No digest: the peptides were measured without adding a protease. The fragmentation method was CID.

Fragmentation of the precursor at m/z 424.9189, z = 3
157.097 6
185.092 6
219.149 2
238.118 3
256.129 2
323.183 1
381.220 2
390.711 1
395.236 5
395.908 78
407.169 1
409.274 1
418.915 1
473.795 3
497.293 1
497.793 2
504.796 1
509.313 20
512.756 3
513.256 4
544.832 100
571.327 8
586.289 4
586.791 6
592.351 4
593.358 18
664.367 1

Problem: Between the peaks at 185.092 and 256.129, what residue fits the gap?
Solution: Gap: 71.037 | Match: alanine (A) | Residue mass: 71.037

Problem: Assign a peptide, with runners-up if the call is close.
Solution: SPAAERIRFIL (0.99)

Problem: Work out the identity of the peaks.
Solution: 157.097 a2, 185.092 b2, 238.118 b3-H2O, 256.129 b3, 395.908 y10^3+, 409.274 y6^2+, 418.915 p-H2O^3+, 473.795 y7^2+, 509.313 y8^2+, 544.832 y9^2+, 571.327 b10^2+, 593.358 y10^2+